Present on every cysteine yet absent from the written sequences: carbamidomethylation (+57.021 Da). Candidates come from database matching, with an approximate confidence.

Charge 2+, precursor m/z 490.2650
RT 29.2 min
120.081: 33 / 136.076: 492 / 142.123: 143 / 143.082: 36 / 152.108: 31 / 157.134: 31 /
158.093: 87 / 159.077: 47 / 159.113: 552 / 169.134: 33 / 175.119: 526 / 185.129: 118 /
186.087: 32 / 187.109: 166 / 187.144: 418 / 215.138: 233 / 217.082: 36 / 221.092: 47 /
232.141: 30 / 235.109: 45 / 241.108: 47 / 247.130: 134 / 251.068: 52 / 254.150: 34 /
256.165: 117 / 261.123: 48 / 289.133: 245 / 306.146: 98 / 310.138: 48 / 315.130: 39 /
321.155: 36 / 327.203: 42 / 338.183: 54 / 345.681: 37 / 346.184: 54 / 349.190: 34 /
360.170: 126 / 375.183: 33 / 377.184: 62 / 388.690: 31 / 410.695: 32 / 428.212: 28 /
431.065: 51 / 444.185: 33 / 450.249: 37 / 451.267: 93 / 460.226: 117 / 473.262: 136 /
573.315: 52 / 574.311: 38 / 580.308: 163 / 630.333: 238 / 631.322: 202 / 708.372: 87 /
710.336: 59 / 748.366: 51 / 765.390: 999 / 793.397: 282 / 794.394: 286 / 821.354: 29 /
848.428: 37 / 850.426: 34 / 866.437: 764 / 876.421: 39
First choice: ITGQEIYR (confidence 99%)
Formula: C43H70N12O14; Calculated monoisotopic mass: 978.5134 Da; Precursor mass error: +2.0 ppm; Backbone bonds with an ion: 7 of 7; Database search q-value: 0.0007; Organism: Aspergillus oryzae; Observed mass: 978.515 Da
Annotated peaks:
120.081: 33 "unassigned" / 136.076: 492 "Y immonium" / 142.123: 143 "unassigned" / 143.082: 36 "unassigned" / 152.108: 31 "unassigned" / 157.134: 31 "unassigned" /
158.093: 87 "y1-NH3" / 159.077: 47 "internal-TG" / 159.113: 552 "unassigned" / 169.134: 33 "unassigned" / 175.119: 526 "y1" / 185.129: 118 "unassigned" /
186.087: 32 "internal-GQ" / 187.109: 166 "unassigned" / 187.144: 418 "a2" / 215.138: 233 "b2" / 217.082: 36 "unassigned" / 221.092: 47 "unassigned" /
232.141: 30 "unassigned" / 235.109: 45 "unassigned" / 241.108: 47 "unassigned" / 247.130: 134 "unassigned" / 251.068: 52 "unassigned" / 254.150: 34 "b3-H2O" /
256.165: 117 "unassigned" / 261.123: 48 "unassigned" / 289.133: 245 "unassigned" / 306.146: 98 "unassigned" / 310.138: 48 "unassigned" / 315.130: 39 "internal-GQE" /
321.155: 36 "y2-NH3" / 327.203: 42 "unassigned" / 338.183: 54 "y2" / 345.681: 37 "y5-H2O^2+" / 346.184: 54 "unassigned" / 349.190: 34 "unassigned" /
360.170: 126 "unassigned" / 375.183: 33 "unassigned" / 377.184: 62 "unassigned" / 388.690: 31 "unassigned" / 410.695: 32 "unassigned" / 428.212: 28 "internal-GQEI" /
431.065: 51 "unassigned" / 444.185: 33 "unassigned" / 450.249: 37 "unassigned" / 451.267: 93 "y3" / 460.226: 117 "unassigned" / 473.262: 136 "unassigned" /
573.315: 52 "unassigned" / 574.311: 38 "unassigned" / 580.308: 163 "y4" / 630.333: 238 "unassigned" / 631.322: 202 "unassigned" / 708.372: 87 "y5" /
710.336: 59 "unassigned" / 748.366: 51 "y6-NH3" / 765.390: 999 "y6" / 793.397: 282 "unassigned" / 794.394: 286 "unassigned" / 821.354: 29 "unassigned" /
848.428: 37 "y7-H2O" / 850.426: 34 "unassigned" / 866.437: 764 "y7" / 876.421: 39 "unassigned"
Further peaks fit a co-eluting peptide: SVYGINNGR (2+, m/z 490.25): b2 187.109, y2 232.141, y3 346.184, y4 460.226, y5 573.315, y6 630.333, y7 793.397

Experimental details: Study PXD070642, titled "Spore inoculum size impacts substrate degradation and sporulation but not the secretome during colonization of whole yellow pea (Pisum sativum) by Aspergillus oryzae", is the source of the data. Organisms in this study: Lathyrus oleraceus and Aspergillus oryzae RIB40. Aqueous extracts of colonized peas; SDC lysis, TCEP/CAA reduction-alkylation, Lys-C/trypsin digestion, C18 cleanup; nanoLC C18 85 min gradient, Orbitrap Exploris 480 DDA HCD, technical triplicates. Sample conditions: material: aqueous extract of colonized pea; time: 7 days; medium: whole yellow pea (solid-state fermentation). Protein cleavage by trypsin. Note that the instrument was Orbitrap Exploris 480.